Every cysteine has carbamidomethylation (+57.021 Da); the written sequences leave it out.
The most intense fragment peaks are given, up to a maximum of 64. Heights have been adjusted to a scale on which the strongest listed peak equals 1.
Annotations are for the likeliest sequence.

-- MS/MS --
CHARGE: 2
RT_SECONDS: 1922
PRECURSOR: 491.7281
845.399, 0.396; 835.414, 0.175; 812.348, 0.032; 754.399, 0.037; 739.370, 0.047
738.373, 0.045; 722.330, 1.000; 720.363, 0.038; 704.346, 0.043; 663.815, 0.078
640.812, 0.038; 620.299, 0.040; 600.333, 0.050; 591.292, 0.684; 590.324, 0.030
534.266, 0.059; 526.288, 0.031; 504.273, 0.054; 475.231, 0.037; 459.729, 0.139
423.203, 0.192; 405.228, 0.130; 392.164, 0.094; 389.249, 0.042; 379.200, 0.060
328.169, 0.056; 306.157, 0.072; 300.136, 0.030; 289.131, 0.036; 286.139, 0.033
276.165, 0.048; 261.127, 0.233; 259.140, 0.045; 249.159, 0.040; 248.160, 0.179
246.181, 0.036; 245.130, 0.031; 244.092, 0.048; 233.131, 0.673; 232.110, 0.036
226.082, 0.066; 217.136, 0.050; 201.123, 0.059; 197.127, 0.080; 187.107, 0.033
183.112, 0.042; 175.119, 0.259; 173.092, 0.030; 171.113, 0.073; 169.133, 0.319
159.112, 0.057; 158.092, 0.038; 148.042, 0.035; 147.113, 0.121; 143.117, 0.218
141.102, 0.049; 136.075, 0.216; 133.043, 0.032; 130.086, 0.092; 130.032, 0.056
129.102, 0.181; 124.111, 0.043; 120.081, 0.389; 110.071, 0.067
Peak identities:
y1 +R 175.119
y2 +M 306.157
y3 +V 405.228
y4 +E 534.266
y5 +G 591.292
y6 +M 722.330
y7 +L 835.414
b2 +M(+15.99)L 261.127
b3 +M 392.164
y1-NH3 158.092
y2-NH3 289.131
b2-CH4SO 197.127
b3-CH4SO 328.169
a2 233.131
p-CH4SO++ 459.729
internal LM-CO 217.136
internal LM 245.130
internal GEV 286.139
Rank 1: M(+15.99)LMGEVMR
Match probability: 99%
Mods: oxidation on M1
Elemental formula: C39H71N11O12S3
Monoisotopic mass: 981.4446 Da
Precursor error: -3.0 ppm
Backbone bonds with an ion: 7 of 7
Order not fixed by the main ion series: none

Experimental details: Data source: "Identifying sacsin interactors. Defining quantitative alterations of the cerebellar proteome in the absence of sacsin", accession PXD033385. The study's record names Homo sapiens and Mus musculus. The sample: strain: C57BL/6; material: cerebellum; genotype: wild type; extract: whole tissue lysate (8 M urea); method: Orbitrap Exploris 480. The protease used was trypsin. The method of fragmentation was HCD.